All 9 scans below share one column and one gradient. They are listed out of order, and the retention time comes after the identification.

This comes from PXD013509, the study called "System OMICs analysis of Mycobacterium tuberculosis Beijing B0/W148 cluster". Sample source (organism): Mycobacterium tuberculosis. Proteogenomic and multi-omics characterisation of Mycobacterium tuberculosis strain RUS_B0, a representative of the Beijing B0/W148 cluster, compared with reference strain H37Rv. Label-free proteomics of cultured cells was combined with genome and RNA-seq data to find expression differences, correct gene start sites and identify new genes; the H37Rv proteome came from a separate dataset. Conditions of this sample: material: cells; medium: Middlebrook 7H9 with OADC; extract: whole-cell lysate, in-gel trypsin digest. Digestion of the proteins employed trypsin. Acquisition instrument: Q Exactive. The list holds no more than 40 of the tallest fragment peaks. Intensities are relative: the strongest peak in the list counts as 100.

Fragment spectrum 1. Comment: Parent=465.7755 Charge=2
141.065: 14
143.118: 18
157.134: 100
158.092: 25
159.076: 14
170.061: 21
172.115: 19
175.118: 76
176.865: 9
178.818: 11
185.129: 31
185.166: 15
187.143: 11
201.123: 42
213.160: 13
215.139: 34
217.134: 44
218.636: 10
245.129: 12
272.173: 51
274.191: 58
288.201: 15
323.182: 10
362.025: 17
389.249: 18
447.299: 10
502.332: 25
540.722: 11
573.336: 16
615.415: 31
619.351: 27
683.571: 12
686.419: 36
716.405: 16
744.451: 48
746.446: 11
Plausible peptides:
  MLLAIDVR - highly likely, 95%
Fragment annotation: 175.118 is y1, 274.191 is y2, 217.134 is a2, 686.419 is y6, 158.092 is y1-NH3, 573.336 is y5, 245.129 is b2
Retention time: 53.3 min

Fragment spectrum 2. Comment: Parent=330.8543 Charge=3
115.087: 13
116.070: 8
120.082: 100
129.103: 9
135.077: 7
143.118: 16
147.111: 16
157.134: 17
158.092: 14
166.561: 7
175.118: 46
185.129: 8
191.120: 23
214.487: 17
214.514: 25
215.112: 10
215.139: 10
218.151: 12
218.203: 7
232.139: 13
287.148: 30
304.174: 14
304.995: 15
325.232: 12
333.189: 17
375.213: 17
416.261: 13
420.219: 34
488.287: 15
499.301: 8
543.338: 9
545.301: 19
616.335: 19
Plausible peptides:
  AFRPVSTGR - almost certain, 99%
Fragment annotation: 120.082 is imm(F), 175.118 is y1, 420.219 is y4, 191.120 is a2, 616.335 is y6, 333.189 is y3, 375.213 is b3, 304.174 is int(FR), 158.092 is y1-NH3, 232.139 is y2, 215.112 is y2-NH3
Retention time: 14.9 min

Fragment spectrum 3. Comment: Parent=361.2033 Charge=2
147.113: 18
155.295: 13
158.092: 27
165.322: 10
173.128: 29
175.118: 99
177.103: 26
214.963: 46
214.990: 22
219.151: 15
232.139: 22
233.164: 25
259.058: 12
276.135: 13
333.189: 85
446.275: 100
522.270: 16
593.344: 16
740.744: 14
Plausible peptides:
  AGFLTGR - almost certain, 99%
Fragment annotation: 446.275 is y4, 175.118 is y1, 333.189 is y3, 158.092 is y1-NH3, 232.139 is y2, 593.344 is y5, 276.135 is b3
Retention time: 25.8 min

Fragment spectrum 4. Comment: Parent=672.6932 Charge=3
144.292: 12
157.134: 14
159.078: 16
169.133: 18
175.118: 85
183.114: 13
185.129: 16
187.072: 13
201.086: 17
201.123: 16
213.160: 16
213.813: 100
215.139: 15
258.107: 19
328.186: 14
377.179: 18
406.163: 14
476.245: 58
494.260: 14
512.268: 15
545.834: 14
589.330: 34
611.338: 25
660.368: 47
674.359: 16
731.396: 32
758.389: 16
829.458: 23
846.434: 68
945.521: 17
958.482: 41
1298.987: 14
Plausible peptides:
  TPIAEVFAELVDAAIVSDR - almost certain, 98%
Fragment annotation: 175.118 is y1, 846.434 is y8, 476.245 is y4, 660.368 is y6, 958.482 is b9, 589.330 is y5, 731.396 is y7, 611.338 is b6, 829.458 is b8, 258.107 is int(DAA), 377.179 is y3, 201.086 is int(AE), 185.129 is int(IA), 213.160 is int(LV), 159.078 is int(DA-CO), 512.268 is b5, 494.260 is b5-H2O, 157.134 is int(IA-CO), 328.186 is int(LVD), 187.072 is int(DA)
Retention time: 76.4 min

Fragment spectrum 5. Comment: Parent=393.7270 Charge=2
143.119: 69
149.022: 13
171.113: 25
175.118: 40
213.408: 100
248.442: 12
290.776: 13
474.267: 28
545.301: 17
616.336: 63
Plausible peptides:
  AVAAAVER - almost certain, 99%
Fragment annotation: 143.119 is a2, 616.336 is y6, 175.118 is y1, 474.267 is y4, 171.113 is b2, 545.301 is y5
Retention time: 13.7 min

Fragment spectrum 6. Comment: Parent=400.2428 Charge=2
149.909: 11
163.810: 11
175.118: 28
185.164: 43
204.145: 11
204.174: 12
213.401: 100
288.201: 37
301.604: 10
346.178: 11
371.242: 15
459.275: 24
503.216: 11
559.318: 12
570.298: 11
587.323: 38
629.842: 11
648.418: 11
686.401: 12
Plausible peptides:
  IVQINGR - almost certain, 99%
Fragment annotation: 185.164 is a2, 587.323 is y5, 175.118 is y1, 459.275 is y4, 686.401 is y6, 346.178 is y3, 570.298 is y5-NH3
Retention time: 17.8 min

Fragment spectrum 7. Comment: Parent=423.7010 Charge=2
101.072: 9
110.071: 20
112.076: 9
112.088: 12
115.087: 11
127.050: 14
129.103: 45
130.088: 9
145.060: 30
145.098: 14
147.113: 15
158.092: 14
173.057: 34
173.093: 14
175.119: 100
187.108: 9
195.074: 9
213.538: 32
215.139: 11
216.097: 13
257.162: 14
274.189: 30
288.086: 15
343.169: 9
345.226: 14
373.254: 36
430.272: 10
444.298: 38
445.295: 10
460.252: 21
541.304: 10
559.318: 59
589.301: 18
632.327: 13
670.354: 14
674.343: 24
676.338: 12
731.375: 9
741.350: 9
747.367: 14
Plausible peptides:
  DGDDAVVR - almost certain, 99%
Fragment annotation: 175.119 is y1, 559.318 is y5, 444.298 is y4, 373.254 is y3, 173.057 is b2, 145.060 is a2, 274.189 is y2, 674.343 is y6, 288.086 is b3, 158.092 is y1-NH3, 257.162 is y2-NH3, 112.088 is imm(R-NH3), 541.304 is y5-H2O, 731.375 is y7
Retention time: 13.1 min

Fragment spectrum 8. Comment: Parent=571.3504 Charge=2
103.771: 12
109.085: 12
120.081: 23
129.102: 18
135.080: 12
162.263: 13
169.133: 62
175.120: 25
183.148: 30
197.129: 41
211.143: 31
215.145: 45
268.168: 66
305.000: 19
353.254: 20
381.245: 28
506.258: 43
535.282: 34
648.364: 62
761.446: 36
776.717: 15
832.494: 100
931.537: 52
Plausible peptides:
  IPVALLTTTGR - almost certain, 99%
Fragment annotation: 832.494 is y8, 169.133 is int(PV-CO), 648.364 is y6, 931.537 is y9, 197.129 is int(PV), 761.446 is y7, 535.282 is y5, 211.143 is b2, 183.148 is a2, 381.245 is b4, 175.120 is y1, 353.254 is a4
Retention time: 43.8 min

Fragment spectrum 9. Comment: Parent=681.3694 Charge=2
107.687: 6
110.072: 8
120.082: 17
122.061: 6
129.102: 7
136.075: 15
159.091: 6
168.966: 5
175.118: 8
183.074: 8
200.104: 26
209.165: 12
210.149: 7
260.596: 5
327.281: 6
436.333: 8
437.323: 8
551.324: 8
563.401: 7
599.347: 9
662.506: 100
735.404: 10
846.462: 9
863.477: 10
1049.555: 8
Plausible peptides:
  AQLWQAFTLQR - almost certain, 99%
Fragment annotation: 200.104 is b2, 120.082 is imm(F), 863.477 is y7, 1049.555 is y8, 175.118 is y1, 183.074 is b2-NH3, 159.091 is imm(W)
Retention time: 61.6 min